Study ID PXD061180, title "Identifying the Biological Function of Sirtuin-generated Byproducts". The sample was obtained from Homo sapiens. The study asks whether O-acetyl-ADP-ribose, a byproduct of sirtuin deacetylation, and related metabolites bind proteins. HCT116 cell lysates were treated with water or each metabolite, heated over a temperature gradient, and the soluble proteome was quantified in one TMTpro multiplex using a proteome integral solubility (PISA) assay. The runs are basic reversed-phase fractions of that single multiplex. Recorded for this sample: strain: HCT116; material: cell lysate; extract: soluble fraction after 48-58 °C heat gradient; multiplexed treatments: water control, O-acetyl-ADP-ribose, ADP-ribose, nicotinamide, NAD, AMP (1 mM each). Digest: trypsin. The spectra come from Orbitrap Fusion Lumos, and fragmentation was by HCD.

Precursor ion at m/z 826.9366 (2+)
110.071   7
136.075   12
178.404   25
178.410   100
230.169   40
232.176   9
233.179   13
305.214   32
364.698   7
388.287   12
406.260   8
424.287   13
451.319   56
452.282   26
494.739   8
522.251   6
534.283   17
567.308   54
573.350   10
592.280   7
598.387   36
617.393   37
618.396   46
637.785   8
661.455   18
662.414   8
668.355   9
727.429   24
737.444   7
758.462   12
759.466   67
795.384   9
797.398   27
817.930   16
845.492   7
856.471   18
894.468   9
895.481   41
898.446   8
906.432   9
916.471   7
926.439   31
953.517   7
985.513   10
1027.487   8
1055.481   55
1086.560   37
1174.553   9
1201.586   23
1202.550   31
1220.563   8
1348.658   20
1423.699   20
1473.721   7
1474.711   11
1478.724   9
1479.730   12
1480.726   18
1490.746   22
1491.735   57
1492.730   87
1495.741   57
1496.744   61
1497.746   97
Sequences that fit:
1. [+304.2071]-FDTEEEFK[+304.2071] (0.99)
Modifications: a TMTpro tag on the N-terminus and a TMTpro tag on K8
Chemical formula: C63[13C]14H115N11[15N]4O24
Calculated mass: 1651.8590 Da
Mass error: -0.2 ppm
Share of listed intensity explained: 33%
From protein: Arginine--tRNA ligase, cytoplasmic (RARS1, P54136)
Residues: 280-287
Protein's organism: Homo sapiens
Precursor neutral mass: 1651.859 Da
Order not shown by the fragments: none
Explained peaks: 451.319 -> y1, 1055.481 -> b6, 567.308 -> b2, 1086.560 -> y6, 598.387 -> y2, 305.214 -> cleaved tag, 1202.550 -> b7, 926.439 -> b5, 797.398 -> b4, 452.282 -> b1, 727.429 -> y3, 1201.586 -> y7, 856.471 -> y4, 817.930 -> precursor-H2O++, 424.287 -> a1, 985.513 -> y5, 1174.553 -> a7, 668.355 -> b3, 1027.487 -> a6, 898.446 -> a5